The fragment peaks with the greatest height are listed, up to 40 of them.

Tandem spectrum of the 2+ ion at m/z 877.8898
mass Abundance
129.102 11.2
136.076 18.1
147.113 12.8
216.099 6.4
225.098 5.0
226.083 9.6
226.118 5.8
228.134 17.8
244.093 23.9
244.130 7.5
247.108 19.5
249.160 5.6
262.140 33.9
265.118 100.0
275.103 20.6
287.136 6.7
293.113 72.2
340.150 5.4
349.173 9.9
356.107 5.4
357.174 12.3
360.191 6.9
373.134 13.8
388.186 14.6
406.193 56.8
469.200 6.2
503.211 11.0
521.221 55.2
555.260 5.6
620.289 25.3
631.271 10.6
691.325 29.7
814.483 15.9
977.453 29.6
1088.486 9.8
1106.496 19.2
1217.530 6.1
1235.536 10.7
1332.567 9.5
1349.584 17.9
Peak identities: {"147.113": "y1+ +K", "262.140": "y2+ +N(deam)", "349.173": "y3+ +S", "521.221": "y5+ +DG", "620.289": "y6+ +V", "691.325": "y7+ +A", "977.453": "y10+ +TGQ", "1106.496": "y11+ +E", "1235.536": "y12+ +E", "293.113": "b2+ +EY", "406.193": "b3+ +I", "1349.584": "b12+", "129.102": "y1-H2O+", "244.130": "y2-H2O+", "1088.486": "y11-H2O+", "275.103": "b2-H2O+", "388.186": "b3-H2O+", "503.211": "b4-NH3+", "631.271": "b5-H2O+", "1217.530": "b11-NH3+", "1332.567": "b12-NH3+", "265.118": "a2+", "216.099": "int. NE-CO", "226.083": "int. NE-H2O", "228.134": "int. IN", "244.093": "int. NE", "287.136": "int. TGQ", "357.174": "int. INE", "373.134": "int. NEE", "136.076": "immonium Y"}
Possible peptides:
1) EYINEETGQAVDGSN(deam)K, 0.99
Calculated mass: 1753.7643 Da | Precursor error: +0.5 ppm | Order not fixed by the main ion series: E1-Y2, T7-Q9

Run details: Species in the dataset: Spodoptera frugiperda and Trichoplusia ni. Sample details: strain: Sf21; material: cells; extract: tryptic peptides, high pH reversed-phase prefractionated; method: MaxQuant Andromeda peak list, HCD FTMS. The digestion used trypsin. Note that fragments of known charge are reported as if singly charged.